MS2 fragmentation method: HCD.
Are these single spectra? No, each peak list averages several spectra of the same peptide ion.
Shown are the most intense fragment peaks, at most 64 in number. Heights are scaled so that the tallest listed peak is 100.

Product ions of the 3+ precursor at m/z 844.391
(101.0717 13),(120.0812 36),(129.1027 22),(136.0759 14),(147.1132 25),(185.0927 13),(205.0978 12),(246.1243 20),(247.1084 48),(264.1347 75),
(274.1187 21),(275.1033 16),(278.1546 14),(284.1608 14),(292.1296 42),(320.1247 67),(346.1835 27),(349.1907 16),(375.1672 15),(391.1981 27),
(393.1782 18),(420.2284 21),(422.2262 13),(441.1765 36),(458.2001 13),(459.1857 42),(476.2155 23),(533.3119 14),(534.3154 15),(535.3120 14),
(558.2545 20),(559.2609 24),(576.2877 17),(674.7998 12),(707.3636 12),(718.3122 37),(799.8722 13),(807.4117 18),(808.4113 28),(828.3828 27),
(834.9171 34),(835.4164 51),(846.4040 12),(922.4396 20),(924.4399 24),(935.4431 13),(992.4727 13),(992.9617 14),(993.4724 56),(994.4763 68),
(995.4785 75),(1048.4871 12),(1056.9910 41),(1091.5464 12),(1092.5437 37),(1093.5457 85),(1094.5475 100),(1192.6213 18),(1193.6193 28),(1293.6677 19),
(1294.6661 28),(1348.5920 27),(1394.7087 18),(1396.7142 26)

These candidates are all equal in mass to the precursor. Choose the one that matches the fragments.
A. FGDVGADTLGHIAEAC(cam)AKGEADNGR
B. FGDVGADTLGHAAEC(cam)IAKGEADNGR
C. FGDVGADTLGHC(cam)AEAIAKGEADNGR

Candidate A. b and y ions with a match: 13 for A, 11 for B and 11 for C.

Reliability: 0.99
Identified fragments: 346.1835: y(3) | 718.3122: y(7) | 846.4040: y(8) | 1348.5920: y(13) | 674.7998: y(13)++ | 799.8722: y(15)++ | 828.3828: y(16)++ | 935.4431: y(18)++ | 992.9617: y(19)++ | 1056.9910: y(21)++ | 205.0978: b(2) | 320.1247: b(3) | 476.2155: b(5) | 1048.4871: y(21)-NH3++ | 458.2001: b(5)-H2O | 292.1296: a(3) | 120.0812: Imm-F